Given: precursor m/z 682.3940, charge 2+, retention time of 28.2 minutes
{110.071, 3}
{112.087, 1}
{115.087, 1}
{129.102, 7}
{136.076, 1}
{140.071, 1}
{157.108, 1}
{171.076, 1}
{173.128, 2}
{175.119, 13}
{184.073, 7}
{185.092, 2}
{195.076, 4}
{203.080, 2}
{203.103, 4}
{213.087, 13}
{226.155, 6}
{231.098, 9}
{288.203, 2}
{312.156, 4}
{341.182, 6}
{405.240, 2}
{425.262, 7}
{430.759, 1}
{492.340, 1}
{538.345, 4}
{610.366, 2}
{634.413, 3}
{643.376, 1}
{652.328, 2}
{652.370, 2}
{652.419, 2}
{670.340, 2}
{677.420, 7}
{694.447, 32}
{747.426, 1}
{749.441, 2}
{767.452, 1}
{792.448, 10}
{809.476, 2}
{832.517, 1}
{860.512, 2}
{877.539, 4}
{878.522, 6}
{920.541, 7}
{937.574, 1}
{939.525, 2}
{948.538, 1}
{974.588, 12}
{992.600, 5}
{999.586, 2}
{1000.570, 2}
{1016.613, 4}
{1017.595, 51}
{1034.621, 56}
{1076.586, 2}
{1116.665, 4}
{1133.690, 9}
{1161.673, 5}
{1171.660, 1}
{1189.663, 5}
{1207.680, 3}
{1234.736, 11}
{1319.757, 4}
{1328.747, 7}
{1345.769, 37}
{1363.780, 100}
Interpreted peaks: 110.07 = immonium H, 112.09 = immonium R-NH3, 157.11 = y1-H2O, 175.12 = y1, 203.10 = a2, 213.09 = b2-H2O, 226.16 = internal-PK, 231.10 = b2, 288.20 = y2, 312.16 = b3-H2O, 341.18 = internal-PKD, 405.24 = y6++, 425.26 = y3, 610.37 = internal-PKDLR, 652.33 = b6-H2O, 670.34 = b6, 677.42 = y5-NH3, 694.45 = y5, 747.43 = internal-PKDLRH, 792.45 = y6-NH3, 809.48 = y6, 920.54 = y7-NH3, 937.57 = y7, 939.53 = b8, 1016.61 = y8-H2O, 1017.60 = y8-NH3, 1034.62 = y8, 1076.59 = b9, 1116.67 = y9-NH3, 1133.69 = y9, 1161.67 = a10, 1171.66 = b10-H2O, 1189.66 = b10, 1234.74 = y10, 1363.78 = precursor
Proposed peptides:
1. ETVPKDLRHLR (prob. 0.99)
Modifications: none
Calculated monoisotopic mass: 1362.7732 Da
Precursor error: +0.2 ppm
Intensity explained: 75%
From protein: Transcription elongation factor SPT4 (SUPT4H1, P63272)
Protein's organism: Homo sapiens
Precursor neutral mass: 1362.773 Da
Residues whose order the peaks leave open: L7-R8

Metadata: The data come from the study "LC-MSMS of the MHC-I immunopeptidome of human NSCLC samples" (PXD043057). Source species: Homo sapiens. Sample conditions: material: lung tumor tissue; clinical group: non-small cell lung carcinoma; extract: MHC class I immunoprecipitation (W6/32), eluted peptides. The peptides went into the measurement without being digested by a protease. The instrument in this experiment was orbitrap.